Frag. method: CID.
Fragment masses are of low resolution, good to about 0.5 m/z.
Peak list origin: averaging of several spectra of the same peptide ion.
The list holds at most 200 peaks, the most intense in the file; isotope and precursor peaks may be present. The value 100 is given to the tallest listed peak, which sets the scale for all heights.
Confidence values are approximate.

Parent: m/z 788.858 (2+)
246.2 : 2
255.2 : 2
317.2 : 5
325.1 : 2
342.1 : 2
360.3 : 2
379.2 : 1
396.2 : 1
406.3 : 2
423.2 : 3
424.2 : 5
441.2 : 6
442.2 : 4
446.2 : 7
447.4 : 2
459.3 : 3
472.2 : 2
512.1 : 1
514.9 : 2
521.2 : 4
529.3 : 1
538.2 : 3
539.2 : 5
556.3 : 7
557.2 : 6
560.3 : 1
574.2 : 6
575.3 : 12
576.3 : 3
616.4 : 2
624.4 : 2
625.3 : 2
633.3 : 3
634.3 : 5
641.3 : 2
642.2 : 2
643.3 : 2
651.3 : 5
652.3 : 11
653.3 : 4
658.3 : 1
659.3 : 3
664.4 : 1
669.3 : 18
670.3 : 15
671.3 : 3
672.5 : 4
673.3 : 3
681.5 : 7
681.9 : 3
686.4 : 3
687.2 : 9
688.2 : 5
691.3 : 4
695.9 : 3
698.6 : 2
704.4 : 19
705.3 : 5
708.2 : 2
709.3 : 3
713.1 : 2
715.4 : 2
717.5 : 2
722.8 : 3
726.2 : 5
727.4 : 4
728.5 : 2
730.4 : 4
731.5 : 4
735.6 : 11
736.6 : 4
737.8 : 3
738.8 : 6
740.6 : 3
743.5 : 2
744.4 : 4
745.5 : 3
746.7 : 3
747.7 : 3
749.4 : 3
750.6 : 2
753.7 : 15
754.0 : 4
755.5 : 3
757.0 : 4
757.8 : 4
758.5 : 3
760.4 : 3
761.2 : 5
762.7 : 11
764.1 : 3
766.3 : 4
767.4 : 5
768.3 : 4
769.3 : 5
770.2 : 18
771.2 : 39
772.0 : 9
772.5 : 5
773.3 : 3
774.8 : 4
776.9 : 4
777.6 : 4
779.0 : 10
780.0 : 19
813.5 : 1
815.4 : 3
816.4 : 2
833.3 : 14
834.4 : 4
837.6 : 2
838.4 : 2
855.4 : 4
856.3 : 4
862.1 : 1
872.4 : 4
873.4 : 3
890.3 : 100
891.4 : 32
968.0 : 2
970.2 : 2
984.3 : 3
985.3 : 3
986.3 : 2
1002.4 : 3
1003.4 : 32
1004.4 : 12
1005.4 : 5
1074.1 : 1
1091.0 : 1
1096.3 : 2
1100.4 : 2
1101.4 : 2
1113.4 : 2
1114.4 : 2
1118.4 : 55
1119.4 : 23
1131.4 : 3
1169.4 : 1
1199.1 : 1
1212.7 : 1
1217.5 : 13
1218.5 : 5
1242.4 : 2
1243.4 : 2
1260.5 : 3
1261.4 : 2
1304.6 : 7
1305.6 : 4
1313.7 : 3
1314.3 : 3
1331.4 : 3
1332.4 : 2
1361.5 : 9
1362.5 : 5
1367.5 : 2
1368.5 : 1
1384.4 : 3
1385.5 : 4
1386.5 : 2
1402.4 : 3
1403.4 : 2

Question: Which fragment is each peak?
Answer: 246.2 [y2] | 317.2 [y3] | 342.1 [b4-H2O] | 441.2 [b5-H2O] | 446.2 [y4] | 447.4 [y4 M+1] | 574.2 [b6] | 575.3 [y5] | 576.3 [y5 M+1] | 669.3 [b7-H2O] | 687.2 [b7 or y6-NH3] | 704.4 [y6] | 705.3 [y6 M+1] | 780.0 [precursor-H2O^2+] | 833.3 [y7] | 834.4 [y7 M+1] | 855.4 [b9-H2O] | 856.3 [b9-NH3] | 890.3 [y8] | 891.4 [y8 M+1] | 1002.4 [b10] | 1003.4 [y9] | 1004.4 [y9 M+1] | 1100.4 [y10-H2O] | 1113.4 [b11-H2O] | 1114.4 [b11-NH3] | 1118.4 [y10] | 1119.4 [y10 M+1] | 1131.4 [b11] | 1217.5 [y11] | 1218.5 [y11 M+1] | 1260.5 [b12] | 1261.4 [b12 M+1] | 1304.6 [y12] | 1305.6 [y12 M+1] | 1361.5 [y13] | 1362.5 [y13 M+1] | 1385.5 [b14-NH3] | 1386.5 [b14-NH3 M+1]

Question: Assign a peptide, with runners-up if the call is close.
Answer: TNGSVDLGEEEEAAR
Estimated confidence: firm

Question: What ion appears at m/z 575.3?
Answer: The peak at m/z 575.3 is the ion y5, which here means the last 5 residues (EEAAR), charge 1+.